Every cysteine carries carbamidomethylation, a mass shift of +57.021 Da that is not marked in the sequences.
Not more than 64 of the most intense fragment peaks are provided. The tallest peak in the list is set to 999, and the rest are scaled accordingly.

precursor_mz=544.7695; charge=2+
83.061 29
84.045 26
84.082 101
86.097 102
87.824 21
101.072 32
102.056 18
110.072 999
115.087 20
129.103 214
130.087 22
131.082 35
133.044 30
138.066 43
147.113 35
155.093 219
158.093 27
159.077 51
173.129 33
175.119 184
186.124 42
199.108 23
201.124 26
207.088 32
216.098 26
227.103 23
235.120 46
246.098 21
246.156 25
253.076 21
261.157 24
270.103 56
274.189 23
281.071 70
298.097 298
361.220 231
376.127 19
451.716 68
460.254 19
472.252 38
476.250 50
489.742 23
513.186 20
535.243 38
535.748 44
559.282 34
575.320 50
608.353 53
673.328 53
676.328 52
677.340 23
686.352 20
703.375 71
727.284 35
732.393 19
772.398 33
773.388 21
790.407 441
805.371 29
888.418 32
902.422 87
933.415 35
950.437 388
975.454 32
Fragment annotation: y(1) 175.12, y(2) 246.16, y(4) 472.25, y(5) 559.28, y(6) 673.33, y(8) 888.42, y(9) 975.45, b(2) 201.12, y(1)-NH3 158.09, a(2) 173.13, immonium E-H2O 84.05, immonium L/I 86.10, immonium Q 101.07, immonium E 102.06
Candidate: ISSQNSPEAR
Chance of being right: 90%
Mods: none; Formula: C43H73N15O18; Calculated mass: 1087.5258 Da; Error: -1.2 ppm; Bonds covered: 7 of 9; Protein: Transcription elongation factor A protein 1 (Tcea1, P10711); Position in protein: 95-104; Protein's organism: Mus musculus; Order not fixed by the main ion series: S3-Q4, P7-E8

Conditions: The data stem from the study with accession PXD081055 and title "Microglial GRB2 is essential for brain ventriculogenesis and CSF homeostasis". Origin (species): Mus musculus. Digestion protease: trypsin. Mass spectrometer: Q Exactive Plus. Fragmentation method: HCD.